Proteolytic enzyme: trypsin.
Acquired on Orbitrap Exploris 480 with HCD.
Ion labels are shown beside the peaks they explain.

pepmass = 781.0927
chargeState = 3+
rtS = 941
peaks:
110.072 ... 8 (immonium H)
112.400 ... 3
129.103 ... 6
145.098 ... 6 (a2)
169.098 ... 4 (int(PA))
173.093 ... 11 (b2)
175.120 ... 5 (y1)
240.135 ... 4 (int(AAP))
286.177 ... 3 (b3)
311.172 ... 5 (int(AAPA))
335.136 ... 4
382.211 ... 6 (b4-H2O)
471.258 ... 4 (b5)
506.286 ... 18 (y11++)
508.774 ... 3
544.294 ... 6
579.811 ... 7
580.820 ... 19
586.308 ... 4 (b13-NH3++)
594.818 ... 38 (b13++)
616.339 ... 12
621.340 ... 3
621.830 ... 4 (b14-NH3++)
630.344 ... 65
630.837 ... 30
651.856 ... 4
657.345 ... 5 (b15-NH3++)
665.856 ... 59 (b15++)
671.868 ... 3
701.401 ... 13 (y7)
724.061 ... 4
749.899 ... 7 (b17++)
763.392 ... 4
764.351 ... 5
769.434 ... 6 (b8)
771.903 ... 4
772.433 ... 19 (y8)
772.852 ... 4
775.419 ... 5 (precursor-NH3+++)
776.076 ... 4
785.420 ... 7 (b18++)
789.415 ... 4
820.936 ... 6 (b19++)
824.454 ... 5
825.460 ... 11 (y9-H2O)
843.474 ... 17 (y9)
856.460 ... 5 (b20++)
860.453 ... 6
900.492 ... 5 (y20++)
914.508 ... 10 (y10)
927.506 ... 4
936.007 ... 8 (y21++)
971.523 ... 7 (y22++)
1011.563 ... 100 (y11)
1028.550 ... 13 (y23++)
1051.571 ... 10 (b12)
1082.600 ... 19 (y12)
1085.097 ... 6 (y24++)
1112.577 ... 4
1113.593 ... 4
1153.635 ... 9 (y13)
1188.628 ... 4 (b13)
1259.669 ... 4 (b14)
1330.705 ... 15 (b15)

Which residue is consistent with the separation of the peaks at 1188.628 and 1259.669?
For a gap of 71.041, the match is alanine (A), with residue mass 71.037.

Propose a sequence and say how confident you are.
  TALNAAARPAGGHAAPAAAAPSLTGR (confidence 0.99)

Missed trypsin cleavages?
Missed sites: 0.

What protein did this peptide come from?
Radical SAM domain protein (DVU_3054, Q726Q2, Nitratidesulfovibrio vulgaris), residues 230 to 255.

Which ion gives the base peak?
Assignment for m/z 1011.563: y11, i.e. the last 11 residues (PAAAAPSLTGR), charge 1+.